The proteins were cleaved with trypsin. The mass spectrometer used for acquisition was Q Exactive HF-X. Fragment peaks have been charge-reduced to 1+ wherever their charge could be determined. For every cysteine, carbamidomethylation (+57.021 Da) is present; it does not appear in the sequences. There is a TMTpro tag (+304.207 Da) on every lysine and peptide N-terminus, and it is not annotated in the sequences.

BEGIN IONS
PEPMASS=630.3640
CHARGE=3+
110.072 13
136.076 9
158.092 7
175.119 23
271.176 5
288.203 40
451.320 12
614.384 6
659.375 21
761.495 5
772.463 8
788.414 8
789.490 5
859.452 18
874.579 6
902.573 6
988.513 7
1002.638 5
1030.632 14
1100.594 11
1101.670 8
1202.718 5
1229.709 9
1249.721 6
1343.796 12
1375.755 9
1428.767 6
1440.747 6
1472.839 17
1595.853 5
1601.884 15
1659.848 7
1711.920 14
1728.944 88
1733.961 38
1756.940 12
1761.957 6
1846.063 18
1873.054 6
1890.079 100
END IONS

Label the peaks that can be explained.
- y1 +R, 175.119
- y2 +L, 288.203
- y5 +LEE, 659.375
- y6 +E, 788.414
- y7 +A, 859.452
- y9 +LQ, 1100.594
- y12 +NTL, 1428.767
- b4, 789.490
- b5 +L, 902.573
- b6 +Q, 1030.632
- b7 +A, 1101.670
- b9 +EL, 1343.796
- b10 +E, 1472.839
- b11 +E, 1601.884
- y1-NH3, 158.092
- y2-NH3, 271.176
- b4-NH3, 772.463
- a4, 761.495
- a5, 874.579
- a6, 1002.638

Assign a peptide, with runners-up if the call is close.
RNTLLQAELEELR [firm]